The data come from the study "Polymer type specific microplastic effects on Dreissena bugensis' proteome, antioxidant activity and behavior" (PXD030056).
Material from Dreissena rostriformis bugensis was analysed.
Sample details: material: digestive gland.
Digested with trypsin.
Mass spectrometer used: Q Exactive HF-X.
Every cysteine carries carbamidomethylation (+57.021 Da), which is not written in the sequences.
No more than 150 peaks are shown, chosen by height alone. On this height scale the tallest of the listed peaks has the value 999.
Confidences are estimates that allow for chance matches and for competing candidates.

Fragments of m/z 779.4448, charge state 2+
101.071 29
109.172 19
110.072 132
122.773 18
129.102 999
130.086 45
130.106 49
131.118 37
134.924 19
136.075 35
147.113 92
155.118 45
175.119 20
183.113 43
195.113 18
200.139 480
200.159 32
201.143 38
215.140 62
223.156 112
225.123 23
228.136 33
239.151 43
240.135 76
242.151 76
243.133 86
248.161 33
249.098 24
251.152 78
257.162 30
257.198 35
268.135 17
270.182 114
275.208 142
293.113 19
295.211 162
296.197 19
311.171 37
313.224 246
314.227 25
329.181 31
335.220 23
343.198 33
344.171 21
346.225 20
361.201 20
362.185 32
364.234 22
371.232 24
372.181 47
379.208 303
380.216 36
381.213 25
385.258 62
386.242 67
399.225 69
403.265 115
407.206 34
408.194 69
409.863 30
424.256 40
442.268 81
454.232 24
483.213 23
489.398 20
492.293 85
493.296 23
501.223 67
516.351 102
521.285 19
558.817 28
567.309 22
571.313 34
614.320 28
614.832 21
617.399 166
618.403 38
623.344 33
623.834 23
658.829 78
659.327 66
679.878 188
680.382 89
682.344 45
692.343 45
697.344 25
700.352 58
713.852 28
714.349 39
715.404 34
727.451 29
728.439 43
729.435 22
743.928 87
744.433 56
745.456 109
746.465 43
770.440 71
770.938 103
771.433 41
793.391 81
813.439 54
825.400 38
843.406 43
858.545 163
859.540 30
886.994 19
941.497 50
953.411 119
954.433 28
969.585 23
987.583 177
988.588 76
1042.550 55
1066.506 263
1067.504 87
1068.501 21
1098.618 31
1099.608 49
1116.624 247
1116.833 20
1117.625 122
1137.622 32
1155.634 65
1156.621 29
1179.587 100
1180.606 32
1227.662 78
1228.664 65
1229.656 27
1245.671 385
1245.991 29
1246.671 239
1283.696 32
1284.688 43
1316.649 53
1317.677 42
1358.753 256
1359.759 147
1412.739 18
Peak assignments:
mz,ion
147.113,y1 +K
275.208,y2 +K
403.265,y3 +Q
516.351,y4 +L
617.399,y5 +T
745.456,y6 +Q
858.545,y7 +L
987.583,y8 +E
1116.624,y9 +E
558.817,y9^2+
1245.671,y10 +E
623.344,y10^2+
1358.753,y11 +I
679.878,y11^2+
743.928,y12^2+ +K
200.139,b2 +AK
313.224,b3 +I
442.268,b4 +E
571.313,b5 +E
700.352,b6 +E
813.439,b7 +L
941.497,b8 +Q
1042.550,b9 +T
1155.634,b10 +L
1283.696,b11 +Q
129.102,y1-H2O
130.086,y1-NH3
257.198,y2-H2O
385.258,y3-H2O
386.242,y3-NH3
727.451,y6-H2O
728.439,y6-NH3
969.585,y8-H2O
1098.618,y9-H2O
1099.608,y9-NH3
1227.662,y10-H2O
614.832,y10-NH3^2+
183.113,b2-NH3
295.211,b3-H2O
296.197,b3-NH3
424.256,b4-H2O
682.344,b6-H2O
1137.622,b10-H2O
770.440,parent-H2O^2+
770.938,parent-NH3^2+
215.140,int(TL)
225.123,int(IE-H2O)
242.151,int(LQ)
243.133,int(IE)
257.162,int(QK)
343.198,int(LQT)
371.232,int(KIE)
501.223,int(IEEE)
101.071,imm. Q
130.106,y1-H2O 13C
201.143,b2 13C
314.227,b3 13C
618.403,y5 13C
680.382,y11^2+ 13C
729.435,y6-NH3 13C
744.433,y12^2+ 13C
746.465,y6 13C
771.433,parent-NH3^2+ 13C
988.588,y8 13C
1117.625,y9 13C
1228.664,y10-H2O 13C
1246.671,y10 13C
1359.759,y11 13C
Peptide call: AKIEEELQTLQKK
ID confidence: secure
Other possibilities: none
Formula: C68H120N18O23; Precursor mass error: -1.5 ppm; Bonds covered: 12 of 12; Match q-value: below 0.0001; Stretches of unproven order: none